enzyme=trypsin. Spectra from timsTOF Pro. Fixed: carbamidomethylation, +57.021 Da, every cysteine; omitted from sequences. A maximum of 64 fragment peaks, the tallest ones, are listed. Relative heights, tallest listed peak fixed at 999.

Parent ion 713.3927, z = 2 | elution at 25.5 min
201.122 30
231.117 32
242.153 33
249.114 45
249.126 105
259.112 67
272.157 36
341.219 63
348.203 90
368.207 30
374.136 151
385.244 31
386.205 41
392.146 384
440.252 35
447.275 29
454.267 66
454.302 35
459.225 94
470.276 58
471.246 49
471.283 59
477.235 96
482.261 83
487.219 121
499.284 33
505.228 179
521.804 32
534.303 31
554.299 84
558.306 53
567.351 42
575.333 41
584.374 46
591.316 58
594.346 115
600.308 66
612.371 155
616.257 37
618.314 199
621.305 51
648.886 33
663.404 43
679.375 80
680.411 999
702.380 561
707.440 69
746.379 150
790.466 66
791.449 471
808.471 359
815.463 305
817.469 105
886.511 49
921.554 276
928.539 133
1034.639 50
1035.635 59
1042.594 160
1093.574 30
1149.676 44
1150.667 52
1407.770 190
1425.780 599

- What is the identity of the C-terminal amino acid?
  Lysine [K].

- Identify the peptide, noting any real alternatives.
  EFDLLQPIHVSK
Estimated confidence: very strong

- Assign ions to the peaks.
  249.126: a2, 259.112: b2-H2O, 348.203: internal PIH, 374.136: b3-H2O, 392.146: b3, 447.275: internal PIHV, 470.276: y4, 477.235: a4, 487.219: b4-H2O, 505.228: b4, 534.303: internal PIHVS, 575.333: y10 2+, 600.308: b5-H2O, 618.314: b5, 680.411: y6, 746.379: b6, 790.466: y7-H2O, 791.449: y7-NH3, 808.471: y7, 921.554: y8, 1034.639: y9, 1035.635: y9 isotope, 1093.574: b9, 1149.676: y10, 1425.780: parent
Probably co-isolated: SALLNIIPASTGAAK [z=2] - 385.244: b4, 612.371: b6, 702.380: y8, 815.463: y9, 1042.594: y11